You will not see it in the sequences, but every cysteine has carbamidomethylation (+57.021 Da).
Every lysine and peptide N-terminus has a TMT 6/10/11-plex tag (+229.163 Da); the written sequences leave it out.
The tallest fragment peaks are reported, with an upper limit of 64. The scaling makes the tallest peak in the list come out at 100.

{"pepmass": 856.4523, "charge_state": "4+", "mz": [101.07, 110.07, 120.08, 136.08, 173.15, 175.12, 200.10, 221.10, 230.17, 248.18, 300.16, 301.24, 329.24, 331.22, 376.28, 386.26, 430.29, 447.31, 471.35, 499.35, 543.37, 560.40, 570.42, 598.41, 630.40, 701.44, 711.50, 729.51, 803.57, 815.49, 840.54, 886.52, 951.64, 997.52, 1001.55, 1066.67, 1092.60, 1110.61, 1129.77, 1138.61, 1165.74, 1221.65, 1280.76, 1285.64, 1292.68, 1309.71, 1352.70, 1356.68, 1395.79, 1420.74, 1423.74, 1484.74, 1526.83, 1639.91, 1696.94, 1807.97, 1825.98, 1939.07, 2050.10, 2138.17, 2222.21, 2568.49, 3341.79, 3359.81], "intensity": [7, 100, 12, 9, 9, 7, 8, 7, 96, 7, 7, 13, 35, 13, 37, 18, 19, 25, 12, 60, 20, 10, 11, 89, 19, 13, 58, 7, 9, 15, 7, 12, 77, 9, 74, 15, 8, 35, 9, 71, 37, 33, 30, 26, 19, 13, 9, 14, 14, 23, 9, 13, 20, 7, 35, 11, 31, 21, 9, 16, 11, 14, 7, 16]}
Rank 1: TVLSANADHM[Oxidation]AQIEGLMDDVDFKAK
Probability correct: 0.99
Modifications: oxidation on M10 | Calculated mass: 3421.7830 Da | Explained intensity: 69% | From protein: Hypoxia up-regulated protein 1 (HYOU1, Q9Y4L1) | Organism: Homo sapiens | Observed mass: 3421.780 Da | Residues the ladder does not order: F22-K23
Assigned peaks:
110.07 imm(H)
230.17 whole tag
951.64 y4
1001.55 b8
1138.61 b9
1165.74 y6
376.28 y1
1696.94 y11
1110.61 a9
1221.65 b10-CH4SO
1825.98 y12
1280.76 y7
1285.64 b10
447.31 y2
1420.74 b12-CH4SO
1939.07 y13
1526.83 y9
543.37 b3
430.29 b2
1292.68 b11-CH4SO
630.40 b4
2138.17 y15
815.49 b6
1066.67 y5
1356.68 b11
1395.79 y8
701.44 b5
1484.74 b12
331.22 b1
886.52 b7
120.08 imm(F)
1807.97 y12-H2O
2050.10 y14-NH3
200.10 internal-AQ
101.07 imm(Q)
1639.91 y10
300.16 internal-IEG

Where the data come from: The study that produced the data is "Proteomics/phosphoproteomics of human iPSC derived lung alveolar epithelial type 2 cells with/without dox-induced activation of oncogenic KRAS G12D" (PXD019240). The sample was prepared from Homo sapiens. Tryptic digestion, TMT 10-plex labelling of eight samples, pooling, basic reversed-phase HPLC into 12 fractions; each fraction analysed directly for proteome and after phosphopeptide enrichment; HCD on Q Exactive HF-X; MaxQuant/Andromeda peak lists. Experimental condition: strain: iPSC line with NKX2-1 GFP and SFTPC tdTomato reporters; material: iPSC-derived alveolar epithelial type 2 cells; genotype: doxycycline-inducible KRAS G12D in AAVS1; extract: whole proteome; tmt mix: doxycycline vs vehicle. The sample was digested using trypsin. Instrument | Q Exactive HF-X. The software merged each recognised isotope cluster into one peak at charge 1.